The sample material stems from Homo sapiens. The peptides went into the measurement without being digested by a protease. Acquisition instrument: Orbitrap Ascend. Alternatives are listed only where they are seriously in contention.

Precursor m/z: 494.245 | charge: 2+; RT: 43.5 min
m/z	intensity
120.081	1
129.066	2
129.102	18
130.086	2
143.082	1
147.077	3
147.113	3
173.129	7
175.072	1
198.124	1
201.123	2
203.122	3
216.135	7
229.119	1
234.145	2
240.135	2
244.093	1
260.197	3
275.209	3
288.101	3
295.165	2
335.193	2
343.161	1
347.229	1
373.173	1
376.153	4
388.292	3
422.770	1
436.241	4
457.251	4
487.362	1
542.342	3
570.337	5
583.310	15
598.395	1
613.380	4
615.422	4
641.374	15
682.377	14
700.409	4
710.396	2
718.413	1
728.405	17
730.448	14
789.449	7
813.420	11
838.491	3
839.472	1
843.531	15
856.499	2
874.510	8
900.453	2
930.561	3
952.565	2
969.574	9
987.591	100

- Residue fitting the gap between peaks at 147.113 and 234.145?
  The residue matching the gap of 87.032 is serine (S), residue mass 87.032.

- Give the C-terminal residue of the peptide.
  It is lysine (K).

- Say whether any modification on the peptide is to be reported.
  No modification to report.

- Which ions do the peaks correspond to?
  y1 at 147.11, y2 at 234.15, y3 at 335.19, y4 at 436.24, y5 at 583.31, y6 at 682.38, y7 at 813.42, y8 at 900.45, b2 at 175.07, y1-18 at 129.10, y1-17 at 130.09, y2-18 at 216.14, b3-18 at 288.10, a2 at 147.08, Imm-F at 120.08

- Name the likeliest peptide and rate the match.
  SSMVFTTSK
Reliability: very strong, 99%
Close rivals: none found
Apparently also in the isolation window: GSLDQVLKK, charge 2, m/z 494.30; its peaks: y2 at 275.21, b4 at 373.17, y3 at 388.29, y4 at 487.36, y5 at 615.42, y6 at 730.45, y7 at 843.53, y8 at 930.56